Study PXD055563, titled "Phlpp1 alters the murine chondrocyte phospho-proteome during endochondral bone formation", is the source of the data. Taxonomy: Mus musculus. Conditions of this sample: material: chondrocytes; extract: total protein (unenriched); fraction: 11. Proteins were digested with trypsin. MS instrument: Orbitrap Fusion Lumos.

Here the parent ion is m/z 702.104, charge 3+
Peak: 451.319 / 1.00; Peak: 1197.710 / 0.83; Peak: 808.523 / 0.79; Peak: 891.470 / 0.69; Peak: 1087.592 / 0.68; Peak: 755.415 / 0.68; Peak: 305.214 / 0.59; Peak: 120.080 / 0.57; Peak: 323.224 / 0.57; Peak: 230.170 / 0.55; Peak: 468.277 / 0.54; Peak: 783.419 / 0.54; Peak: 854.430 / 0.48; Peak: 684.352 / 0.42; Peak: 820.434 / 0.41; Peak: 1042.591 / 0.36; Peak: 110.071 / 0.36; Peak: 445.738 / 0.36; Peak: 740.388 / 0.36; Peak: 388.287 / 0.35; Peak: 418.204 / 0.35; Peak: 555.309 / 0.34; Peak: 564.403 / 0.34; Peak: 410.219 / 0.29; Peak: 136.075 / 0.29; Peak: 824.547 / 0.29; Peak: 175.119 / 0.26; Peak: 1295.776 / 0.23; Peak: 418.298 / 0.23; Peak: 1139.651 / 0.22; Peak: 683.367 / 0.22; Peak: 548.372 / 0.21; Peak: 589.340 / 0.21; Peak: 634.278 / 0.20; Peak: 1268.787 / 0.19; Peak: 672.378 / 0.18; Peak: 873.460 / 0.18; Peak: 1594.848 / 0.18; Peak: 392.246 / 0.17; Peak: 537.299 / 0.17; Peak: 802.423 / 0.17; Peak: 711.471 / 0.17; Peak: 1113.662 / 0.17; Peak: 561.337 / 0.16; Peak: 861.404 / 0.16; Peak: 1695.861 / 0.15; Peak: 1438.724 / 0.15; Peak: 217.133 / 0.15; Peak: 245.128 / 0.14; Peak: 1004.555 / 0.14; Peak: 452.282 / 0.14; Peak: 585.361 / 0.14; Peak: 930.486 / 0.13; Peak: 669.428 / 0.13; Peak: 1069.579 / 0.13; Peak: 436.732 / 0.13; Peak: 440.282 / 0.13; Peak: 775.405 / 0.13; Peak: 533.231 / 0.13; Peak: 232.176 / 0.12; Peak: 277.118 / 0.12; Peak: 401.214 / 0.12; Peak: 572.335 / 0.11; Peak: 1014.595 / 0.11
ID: [TMTpro]-SK[TMTpro]PFEVPFLK[TMTpro], 99%
Mods: a TMTpro tag on the N-terminus, a TMTpro tag on K2 and a TMTpro tag on K10
Formula: C83[13C]21H165N15[15N]6O23
Explained intensity: 25%
Backbone bonds with an ion: 7 of 9
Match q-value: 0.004
Protein match: ADP-sugar pyrophosphatase (Nudt5, Q9JKX6)
Protein's organism: Mus musculus
Termini: one end was not made by the enzyme
Residues the ladder does not order: P3-E5
Matched peaks: imm. F at 120.080; intact tag at 305.214; b1+ at 392.246; y1+ at 451.319; y2+ at 564.403; y3+ at 711.471; y4+ at 808.523; b2+ at 824.547; b5+ at 1197.710